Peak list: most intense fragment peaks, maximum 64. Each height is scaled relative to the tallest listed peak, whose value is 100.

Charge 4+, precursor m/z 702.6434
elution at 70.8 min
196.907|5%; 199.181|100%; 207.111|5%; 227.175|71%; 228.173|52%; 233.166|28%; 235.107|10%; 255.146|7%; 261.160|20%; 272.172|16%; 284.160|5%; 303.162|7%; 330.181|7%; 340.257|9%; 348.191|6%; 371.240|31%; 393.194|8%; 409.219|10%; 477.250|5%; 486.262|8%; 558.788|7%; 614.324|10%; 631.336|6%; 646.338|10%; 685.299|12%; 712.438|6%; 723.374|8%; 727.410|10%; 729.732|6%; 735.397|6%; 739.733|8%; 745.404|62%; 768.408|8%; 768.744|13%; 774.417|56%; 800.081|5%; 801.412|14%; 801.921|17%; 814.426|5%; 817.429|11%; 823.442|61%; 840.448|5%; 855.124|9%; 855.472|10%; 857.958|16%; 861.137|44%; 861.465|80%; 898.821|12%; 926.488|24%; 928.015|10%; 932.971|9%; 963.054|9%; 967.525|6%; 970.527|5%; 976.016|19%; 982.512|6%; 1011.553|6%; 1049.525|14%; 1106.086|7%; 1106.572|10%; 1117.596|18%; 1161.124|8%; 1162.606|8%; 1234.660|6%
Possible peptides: unknown
Neutral mass: 2806.544 Da

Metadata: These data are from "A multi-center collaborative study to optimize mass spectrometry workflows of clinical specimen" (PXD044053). Sampled organism(s): Homo sapiens. Proteins were subjected to digestion with trypsin. Precursor fragmentation: HCD.